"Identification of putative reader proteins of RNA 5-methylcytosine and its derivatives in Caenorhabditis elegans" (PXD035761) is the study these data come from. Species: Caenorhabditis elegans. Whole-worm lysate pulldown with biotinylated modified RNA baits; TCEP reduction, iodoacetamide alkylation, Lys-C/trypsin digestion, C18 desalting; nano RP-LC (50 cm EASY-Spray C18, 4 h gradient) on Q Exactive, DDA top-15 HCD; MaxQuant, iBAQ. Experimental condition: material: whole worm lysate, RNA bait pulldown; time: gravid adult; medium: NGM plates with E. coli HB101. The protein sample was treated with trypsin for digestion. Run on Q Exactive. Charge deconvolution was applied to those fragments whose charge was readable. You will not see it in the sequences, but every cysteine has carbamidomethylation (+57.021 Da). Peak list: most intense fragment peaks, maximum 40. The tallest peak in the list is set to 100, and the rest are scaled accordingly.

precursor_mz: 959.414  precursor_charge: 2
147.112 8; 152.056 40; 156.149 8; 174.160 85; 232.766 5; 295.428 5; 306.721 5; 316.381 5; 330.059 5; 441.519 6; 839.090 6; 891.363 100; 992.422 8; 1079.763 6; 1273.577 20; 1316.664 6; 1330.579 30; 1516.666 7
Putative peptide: ETGNWGPWVPENECSR, probability 90%
Elemental formula: C82H116N24O28S | Calculated mass: 1916.8112 Da | Intensity explained: 44% | Bonds covered: 4 of 15 | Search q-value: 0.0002 | Precursor neutral mass: 1916.813 Da | Residues whose order the peaks leave open: E1-N4, P7-V9, P10-R16
Peak annotations:
| m/z | ion |
|---|---|
| 891.36 | y(7) |
| 1273.58 | y(10) +PWV |
| 1330.58 | y(11) +G |
| 1516.67 | y(12) +W |